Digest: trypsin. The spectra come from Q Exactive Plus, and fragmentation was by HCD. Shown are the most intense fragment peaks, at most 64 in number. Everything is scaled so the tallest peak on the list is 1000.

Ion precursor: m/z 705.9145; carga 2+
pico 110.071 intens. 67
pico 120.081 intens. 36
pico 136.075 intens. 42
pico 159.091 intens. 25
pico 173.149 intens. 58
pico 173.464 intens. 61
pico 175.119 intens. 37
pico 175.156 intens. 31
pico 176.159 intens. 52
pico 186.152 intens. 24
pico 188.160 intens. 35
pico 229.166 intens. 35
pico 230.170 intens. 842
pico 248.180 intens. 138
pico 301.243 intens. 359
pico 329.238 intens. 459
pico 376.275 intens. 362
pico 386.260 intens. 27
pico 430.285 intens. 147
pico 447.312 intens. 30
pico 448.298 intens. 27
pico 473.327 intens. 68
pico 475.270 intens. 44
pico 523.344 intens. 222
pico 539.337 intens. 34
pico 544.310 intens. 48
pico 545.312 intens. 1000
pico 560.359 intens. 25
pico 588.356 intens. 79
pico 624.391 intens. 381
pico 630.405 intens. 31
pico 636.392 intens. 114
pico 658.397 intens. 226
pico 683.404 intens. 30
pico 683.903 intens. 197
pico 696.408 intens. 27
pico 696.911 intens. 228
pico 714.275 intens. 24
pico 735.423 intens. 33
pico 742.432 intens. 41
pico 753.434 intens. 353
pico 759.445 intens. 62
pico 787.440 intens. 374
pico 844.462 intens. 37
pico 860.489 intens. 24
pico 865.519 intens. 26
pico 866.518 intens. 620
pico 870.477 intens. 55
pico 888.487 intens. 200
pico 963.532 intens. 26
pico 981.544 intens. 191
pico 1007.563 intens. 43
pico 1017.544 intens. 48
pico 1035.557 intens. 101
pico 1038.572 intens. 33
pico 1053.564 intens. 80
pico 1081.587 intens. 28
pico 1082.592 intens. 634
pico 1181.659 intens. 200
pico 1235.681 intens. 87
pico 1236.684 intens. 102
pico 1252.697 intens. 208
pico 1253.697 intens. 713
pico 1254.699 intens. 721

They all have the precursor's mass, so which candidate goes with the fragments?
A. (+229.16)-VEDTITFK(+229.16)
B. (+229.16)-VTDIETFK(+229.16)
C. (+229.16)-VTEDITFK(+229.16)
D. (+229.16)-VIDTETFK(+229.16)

Selected: B, (+229.16)-VTDIETFK(+229.16). The number of matched b and y ions is 8 for A, 14 for B, 10 for C and 10 for D.

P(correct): 99%
Fragment matches: 120.081 [Imm-F], 230.170 [whole tag], 301.243 [a1], 329.238 [b1], 376.275 [y1], 430.285 [b2], 523.344 [y2], 545.312 [b3], 624.391 [y3], 630.405 [a4], 658.397 [b4], 696.911 [prec-H2O++], 735.423 [y4-H2O], 753.434 [y4], 759.445 [a5], 787.440 [b5], 860.489 [a6], 866.518 [y5], 870.477 [b6-H2O], 888.487 [b6], 963.532 [y6-H2O], 981.544 [y6], 1007.563 [a7], 1017.544 [b7-H2O], 1035.557 [b7], 1082.592 [y7]